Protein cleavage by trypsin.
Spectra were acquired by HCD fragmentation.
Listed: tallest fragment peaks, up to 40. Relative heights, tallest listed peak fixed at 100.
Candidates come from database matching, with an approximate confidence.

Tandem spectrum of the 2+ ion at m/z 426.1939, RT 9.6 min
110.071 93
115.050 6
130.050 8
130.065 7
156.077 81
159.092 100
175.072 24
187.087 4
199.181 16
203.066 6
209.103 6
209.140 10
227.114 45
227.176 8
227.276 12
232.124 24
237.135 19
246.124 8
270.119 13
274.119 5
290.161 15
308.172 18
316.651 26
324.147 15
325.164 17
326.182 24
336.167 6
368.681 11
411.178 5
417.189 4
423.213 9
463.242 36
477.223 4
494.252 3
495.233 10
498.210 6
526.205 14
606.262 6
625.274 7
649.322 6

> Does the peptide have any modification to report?
Nope.

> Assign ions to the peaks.
y1 +H: 156.08
y2 +A: 227.11
y3 +V: 326.18
y4 +H: 463.24
y4²⁺: 232.12
y5 +W: 649.32
y5²⁺: 325.16
y6²⁺ +S: 368.68
b2 +DS: 203.07
b4 +WH: 526.21
b5 +V: 625.27
y2-H2O: 209.10
y3-H2O: 308.17
a2: 175.07
a4: 498.21
prec-H2O²⁺: 417.19
internal-HV-CO: 209.14
internal-HV: 237.14
internal-SW-CO: 246.12
internal-SW: 274.12
internal-WH: 324.15
internal-SWH: 411.18
internal-WHV: 423.21
internal-WHVA: 494.25
imm. H: 110.07
imm. W: 159.09

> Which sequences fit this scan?
DSWHVAH - 99%

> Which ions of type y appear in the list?
y1, y2, y3, y4, y5 and y6.